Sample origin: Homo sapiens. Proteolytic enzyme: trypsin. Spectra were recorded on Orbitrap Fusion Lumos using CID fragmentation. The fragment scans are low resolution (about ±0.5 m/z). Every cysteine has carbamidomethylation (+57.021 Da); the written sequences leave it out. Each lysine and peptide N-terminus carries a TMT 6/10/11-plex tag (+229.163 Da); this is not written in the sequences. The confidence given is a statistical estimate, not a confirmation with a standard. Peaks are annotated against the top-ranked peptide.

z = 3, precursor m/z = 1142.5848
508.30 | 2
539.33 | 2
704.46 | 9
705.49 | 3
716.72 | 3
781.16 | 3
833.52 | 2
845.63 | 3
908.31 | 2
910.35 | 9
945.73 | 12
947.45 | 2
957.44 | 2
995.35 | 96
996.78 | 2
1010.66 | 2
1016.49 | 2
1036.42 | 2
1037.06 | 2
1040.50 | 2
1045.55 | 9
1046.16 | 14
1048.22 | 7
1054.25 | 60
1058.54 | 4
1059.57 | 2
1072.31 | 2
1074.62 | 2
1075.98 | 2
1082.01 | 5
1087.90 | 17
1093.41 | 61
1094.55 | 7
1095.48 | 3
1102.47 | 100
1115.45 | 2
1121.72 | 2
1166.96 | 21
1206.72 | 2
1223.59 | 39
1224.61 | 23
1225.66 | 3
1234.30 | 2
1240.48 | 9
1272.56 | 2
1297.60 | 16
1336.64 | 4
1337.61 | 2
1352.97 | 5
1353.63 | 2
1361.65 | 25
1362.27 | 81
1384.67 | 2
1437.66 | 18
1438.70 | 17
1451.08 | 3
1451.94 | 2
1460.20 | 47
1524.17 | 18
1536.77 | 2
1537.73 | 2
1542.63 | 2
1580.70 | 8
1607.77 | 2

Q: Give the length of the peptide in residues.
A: A total of 26 residues.

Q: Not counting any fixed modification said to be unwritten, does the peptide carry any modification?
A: Yes (oxidation on M18).

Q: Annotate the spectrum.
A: b16++ = 1102.47 | b14++ = 995.35 | b16-H2O++ = 1093.41 | b22++ = 1460.20 | y10+ = 1223.59 | b20++ = 1361.65 | y10+ M+1 = 1224.61 | b17++ = 1166.96 | y12+ = 1437.66 | b23++ = 1524.17 | y12+ M+1 = 1438.70 | b19++ = 1297.60 | b13++ = 945.73 | b18++ = 1240.48 | y6+ = 704.46 | b15++ = 1045.55 | b12++ = 910.35 | b24++ = 1580.70 | y11+ = 1336.64 | y6+ M+1 = 705.49 | b11++ = 845.63 | b10++ = 781.16 | b9++ = 716.72 | y11+ M+1 = 1337.61 | y13+ = 1536.77 | y8+ = 947.45 | y13+ M+1 = 1537.73

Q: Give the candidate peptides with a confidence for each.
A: LSQTSNVDKEEEAVTIEM(+15.99)NEPVQLTF
Conf.: firm

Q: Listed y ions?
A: y6, y8, y10, y11, y12 and y13.